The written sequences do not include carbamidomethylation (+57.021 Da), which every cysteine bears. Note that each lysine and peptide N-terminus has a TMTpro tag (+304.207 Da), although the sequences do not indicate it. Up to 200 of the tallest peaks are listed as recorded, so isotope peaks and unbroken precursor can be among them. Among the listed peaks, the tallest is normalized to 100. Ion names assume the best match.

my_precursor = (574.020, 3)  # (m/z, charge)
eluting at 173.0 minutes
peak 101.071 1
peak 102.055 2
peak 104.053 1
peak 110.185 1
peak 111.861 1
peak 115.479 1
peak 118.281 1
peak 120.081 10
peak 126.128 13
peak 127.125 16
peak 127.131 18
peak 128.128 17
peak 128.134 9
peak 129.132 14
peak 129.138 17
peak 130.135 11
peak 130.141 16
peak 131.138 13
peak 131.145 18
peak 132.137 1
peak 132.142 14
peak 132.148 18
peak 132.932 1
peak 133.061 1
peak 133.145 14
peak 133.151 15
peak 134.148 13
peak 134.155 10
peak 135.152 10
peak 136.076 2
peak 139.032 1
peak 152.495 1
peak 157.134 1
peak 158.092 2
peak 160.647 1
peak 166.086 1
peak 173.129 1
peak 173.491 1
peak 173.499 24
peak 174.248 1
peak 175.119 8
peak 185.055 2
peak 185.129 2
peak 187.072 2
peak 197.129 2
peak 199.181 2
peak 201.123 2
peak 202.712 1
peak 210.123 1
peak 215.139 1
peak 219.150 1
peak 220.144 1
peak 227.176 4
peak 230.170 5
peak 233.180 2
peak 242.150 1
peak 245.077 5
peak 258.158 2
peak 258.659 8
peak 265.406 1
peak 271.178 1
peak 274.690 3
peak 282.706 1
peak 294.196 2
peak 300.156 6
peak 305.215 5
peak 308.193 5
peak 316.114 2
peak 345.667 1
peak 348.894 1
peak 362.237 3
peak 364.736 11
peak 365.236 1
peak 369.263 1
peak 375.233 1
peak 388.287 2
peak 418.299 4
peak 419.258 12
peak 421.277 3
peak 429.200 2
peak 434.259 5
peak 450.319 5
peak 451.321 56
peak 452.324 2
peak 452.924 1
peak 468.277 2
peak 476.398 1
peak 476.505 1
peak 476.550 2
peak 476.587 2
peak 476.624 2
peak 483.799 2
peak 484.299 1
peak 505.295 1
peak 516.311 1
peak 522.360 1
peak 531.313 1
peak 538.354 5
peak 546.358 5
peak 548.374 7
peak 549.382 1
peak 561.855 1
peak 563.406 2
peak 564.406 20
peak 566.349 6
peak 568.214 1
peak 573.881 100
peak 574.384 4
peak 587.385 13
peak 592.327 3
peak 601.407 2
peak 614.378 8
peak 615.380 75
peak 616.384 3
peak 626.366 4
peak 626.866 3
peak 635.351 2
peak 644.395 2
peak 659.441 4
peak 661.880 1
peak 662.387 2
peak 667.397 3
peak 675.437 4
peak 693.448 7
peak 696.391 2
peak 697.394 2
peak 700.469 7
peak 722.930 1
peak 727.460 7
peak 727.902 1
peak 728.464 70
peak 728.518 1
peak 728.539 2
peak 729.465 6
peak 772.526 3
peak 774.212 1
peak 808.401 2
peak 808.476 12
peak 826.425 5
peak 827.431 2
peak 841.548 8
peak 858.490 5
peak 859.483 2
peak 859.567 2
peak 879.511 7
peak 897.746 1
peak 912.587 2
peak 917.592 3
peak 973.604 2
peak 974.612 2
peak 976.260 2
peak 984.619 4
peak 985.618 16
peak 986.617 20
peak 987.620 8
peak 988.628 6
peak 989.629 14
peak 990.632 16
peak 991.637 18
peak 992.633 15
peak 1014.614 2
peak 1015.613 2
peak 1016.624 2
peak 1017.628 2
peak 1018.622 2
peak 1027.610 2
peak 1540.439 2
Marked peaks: 451.321 y1, 564.406 y2, 282.706 y2²⁺, 693.448 y3, 808.476 y4, 879.511 y5, 362.237 b1, 419.258 b2, 516.311 b3, 615.380 b4, 728.464 b5, 841.548 b6, 912.587 b7, 1027.610 b8, 675.437 y3-H2O, 587.385 a4, 700.469 a5, 157.134 internal LA-CO, 185.129 internal LA, 187.072 internal AD, 197.129 internal PV, 199.181 internal IL-CO, 227.176 internal IL, 245.077 internal DE, 300.156 internal LAD, 316.114 internal ADE, 429.200 internal LADE, 102.055 imm E, 305.215 whole tag, 126.128 reporter, 127.125 reporter, 127.131 reporter, 128.128 reporter, 128.134 reporter, 129.132 reporter, 129.138 reporter, 130.135 reporter, 130.141 reporter, 131.138 reporter, 131.145 reporter, 132.137 reporter, 132.142 reporter, 132.148 reporter, 133.145 reporter, 133.151 reporter, 134.148 reporter, 134.155 reporter, 135.152 reporter, 452.324 y1 13C, 616.384 b4 13C, 729.465 b5 13C
Proposed peptides:
* GGPVILADEIK: 99%
Chemical formula: C66[13C]14H136N14[15N]4O22
Theoretical neutral mass: 1719.0428 Da
Cleavages seen: 10 of 10
Species: Mus musculus
Residues whose order the peaks leave open: none

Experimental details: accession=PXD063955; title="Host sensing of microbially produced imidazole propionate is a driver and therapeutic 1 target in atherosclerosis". Origin (species): Mus musculus. Digestion of the proteins employed trypsin. Instrument and fragmentation method: Orbitrap Fusion, HCD.